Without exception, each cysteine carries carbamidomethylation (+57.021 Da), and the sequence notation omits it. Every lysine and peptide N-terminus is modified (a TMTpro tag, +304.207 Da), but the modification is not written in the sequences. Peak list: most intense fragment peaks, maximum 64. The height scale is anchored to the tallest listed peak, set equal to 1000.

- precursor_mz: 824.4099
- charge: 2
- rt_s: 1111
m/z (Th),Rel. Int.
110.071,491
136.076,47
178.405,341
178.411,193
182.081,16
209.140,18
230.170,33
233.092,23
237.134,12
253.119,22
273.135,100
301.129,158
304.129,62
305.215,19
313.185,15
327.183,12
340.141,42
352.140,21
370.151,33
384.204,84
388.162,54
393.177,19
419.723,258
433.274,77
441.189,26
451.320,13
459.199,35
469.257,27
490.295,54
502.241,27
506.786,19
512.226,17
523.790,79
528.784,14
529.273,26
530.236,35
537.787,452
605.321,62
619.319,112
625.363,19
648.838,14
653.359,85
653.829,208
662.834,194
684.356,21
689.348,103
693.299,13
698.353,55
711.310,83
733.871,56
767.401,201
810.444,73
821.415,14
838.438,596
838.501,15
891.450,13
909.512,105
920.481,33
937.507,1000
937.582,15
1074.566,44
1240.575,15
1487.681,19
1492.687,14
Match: QGYNAVHYSAAY
Match probability: 99%
Modifications: only the fixed ones
Theoretical neutral mass: 1646.8014 Da
Error: +2.4 ppm
Bonds covered: 11 of 11
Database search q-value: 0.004
Precursor neutral mass: 1646.805 Da
Specificity: one end was not made by the enzyme
Order not shown by the fragments: none
Peak assignments: 110.07 is imm. H, 136.08 is imm. Y, 182.08 is y1, 209.14 is int(VH-28), 237.13 is int(VH), 253.12 is y2, 273.14 is int(HY-28), 301.13 is int(HY), 305.22 is intact tag, 370.15 is int(HYS-18), 388.16 is int(HYS), 393.18 is y4-18, 433.27 is b1, 459.20 is int(HYSA), 490.30 is b2, 528.78 is b7-18^2+, 529.27 is b7-17^2+, 537.79 is b7^2+, 619.32 is b8^2+, 625.36 is a3, 653.36 is b3, 653.83 is b9-18^2+, 662.83 is b9^2+, 689.35 is b10-18^2+, 693.30 is y6-18, 698.35 is b10^2+, 711.31 is y6, 733.87 is b11^2+, 767.40 is b4, 810.44 is a5, 821.42 is b5-17, 838.44 is b5, 909.51 is a6, 920.48 is b6-17, 937.51 is b6, 1074.57 is b7

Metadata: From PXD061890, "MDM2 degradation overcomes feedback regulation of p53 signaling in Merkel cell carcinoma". Sampled organism(s): Homo sapiens. The protease here was trypsin. MS2 spectra: HCD, acquired on Orbitrap Fusion Lumos.